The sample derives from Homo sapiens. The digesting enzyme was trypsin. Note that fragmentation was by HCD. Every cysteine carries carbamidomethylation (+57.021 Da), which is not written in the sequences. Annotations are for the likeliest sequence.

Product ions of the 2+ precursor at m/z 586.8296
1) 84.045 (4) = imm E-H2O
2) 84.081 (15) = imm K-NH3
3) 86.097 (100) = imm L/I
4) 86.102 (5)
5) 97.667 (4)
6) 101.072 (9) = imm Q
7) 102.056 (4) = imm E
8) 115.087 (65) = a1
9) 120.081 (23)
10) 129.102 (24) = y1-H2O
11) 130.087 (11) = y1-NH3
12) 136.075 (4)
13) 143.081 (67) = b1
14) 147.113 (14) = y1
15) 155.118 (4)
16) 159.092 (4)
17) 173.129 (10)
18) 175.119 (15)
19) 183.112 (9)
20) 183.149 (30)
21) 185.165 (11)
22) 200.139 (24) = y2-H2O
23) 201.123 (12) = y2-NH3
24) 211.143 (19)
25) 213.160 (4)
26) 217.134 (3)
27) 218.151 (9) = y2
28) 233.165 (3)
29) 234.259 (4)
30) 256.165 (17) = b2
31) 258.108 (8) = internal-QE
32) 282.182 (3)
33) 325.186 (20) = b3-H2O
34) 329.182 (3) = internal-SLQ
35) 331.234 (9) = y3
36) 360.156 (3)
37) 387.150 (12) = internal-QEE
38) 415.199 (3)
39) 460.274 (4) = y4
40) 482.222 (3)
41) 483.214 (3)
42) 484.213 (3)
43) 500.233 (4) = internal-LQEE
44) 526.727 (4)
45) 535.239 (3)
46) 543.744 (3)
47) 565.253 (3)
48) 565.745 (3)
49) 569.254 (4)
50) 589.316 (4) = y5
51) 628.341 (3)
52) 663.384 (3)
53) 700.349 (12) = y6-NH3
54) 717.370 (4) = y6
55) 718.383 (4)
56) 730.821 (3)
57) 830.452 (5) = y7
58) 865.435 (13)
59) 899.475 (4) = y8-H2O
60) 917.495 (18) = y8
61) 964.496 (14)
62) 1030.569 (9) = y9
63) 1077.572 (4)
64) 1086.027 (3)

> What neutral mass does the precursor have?
That works out to 1171.645 Da: (m/z − 1.00728) × 2.

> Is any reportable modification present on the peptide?
Yes, carbamylation on the N-terminus.

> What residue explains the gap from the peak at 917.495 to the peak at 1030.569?
The observed gap, 113.074, agrees with the residue mass of leucine or isoleucine (L/I), 113.084.

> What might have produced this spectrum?
[Carbamyl]-VLSLQEEIAK - near certain